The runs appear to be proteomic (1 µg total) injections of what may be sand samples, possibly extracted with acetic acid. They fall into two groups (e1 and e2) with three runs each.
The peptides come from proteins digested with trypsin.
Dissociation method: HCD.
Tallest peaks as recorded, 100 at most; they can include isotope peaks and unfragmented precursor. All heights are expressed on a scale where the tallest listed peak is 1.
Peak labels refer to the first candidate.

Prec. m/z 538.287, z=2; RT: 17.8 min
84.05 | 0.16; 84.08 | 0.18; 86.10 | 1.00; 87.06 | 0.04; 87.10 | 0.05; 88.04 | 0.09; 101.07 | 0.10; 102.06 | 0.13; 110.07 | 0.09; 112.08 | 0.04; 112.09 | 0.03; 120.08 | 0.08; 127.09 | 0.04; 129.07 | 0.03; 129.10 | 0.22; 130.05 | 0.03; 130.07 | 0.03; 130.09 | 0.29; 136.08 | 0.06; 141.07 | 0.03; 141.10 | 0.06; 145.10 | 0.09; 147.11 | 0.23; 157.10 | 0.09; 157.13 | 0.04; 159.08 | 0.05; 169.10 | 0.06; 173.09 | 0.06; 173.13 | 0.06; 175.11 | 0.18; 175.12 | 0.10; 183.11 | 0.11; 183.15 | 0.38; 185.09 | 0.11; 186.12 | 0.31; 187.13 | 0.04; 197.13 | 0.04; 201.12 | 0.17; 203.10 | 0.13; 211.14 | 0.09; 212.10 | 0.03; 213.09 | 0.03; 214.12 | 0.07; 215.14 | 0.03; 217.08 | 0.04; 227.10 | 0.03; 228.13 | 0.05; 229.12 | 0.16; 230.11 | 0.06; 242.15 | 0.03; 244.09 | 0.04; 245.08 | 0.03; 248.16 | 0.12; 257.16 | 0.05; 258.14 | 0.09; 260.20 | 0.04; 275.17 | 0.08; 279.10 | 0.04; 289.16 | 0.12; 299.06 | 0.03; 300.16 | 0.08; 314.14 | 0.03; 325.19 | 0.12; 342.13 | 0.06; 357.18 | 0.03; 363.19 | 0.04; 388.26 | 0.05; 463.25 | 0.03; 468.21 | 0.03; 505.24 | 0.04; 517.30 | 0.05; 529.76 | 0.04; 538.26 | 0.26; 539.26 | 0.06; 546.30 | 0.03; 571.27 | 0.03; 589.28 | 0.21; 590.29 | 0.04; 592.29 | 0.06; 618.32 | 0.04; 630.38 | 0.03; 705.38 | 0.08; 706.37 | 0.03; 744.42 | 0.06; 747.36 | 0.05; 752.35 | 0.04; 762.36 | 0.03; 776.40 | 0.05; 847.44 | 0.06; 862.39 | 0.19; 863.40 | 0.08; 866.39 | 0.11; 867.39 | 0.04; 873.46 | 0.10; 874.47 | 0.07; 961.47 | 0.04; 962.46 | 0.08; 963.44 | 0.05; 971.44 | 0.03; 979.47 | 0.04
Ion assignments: {"147.11": "y1", "248.16": "y2", "463.25": "y4", "592.29": "y5", "705.38": "y6", "847.44": "y8", "229.12": "b2", "300.16": "b3", "129.10": "y1-H2O", "130.09": "y1-NH3", "201.12": "a2", "357.18": "int(IEN)", "84.05": "imm. E-H2O", "84.08": "imm. K-NH3", "86.10": "imm. L/I", "87.06": "imm. N", "88.04": "imm. D", "102.06": "imm. E", "87.10": "imm. L/I 13C", "706.37": "y6 13C"}
Peptide: LDAAIENTTK
Conf.: 99%
Lower-ranked matches: none in contention
Molecular formula: C45H78N12O18
Bond coverage: 7 of 9
Residues whose order the peaks leave open: L1-D2, N7-T8
Probably mixed in: TTENLEIQK/2 at m/z 538.29, with b2 203.10, y2 275.17, y3 388.26, y4 517.30, y5 630.38, y6 744.42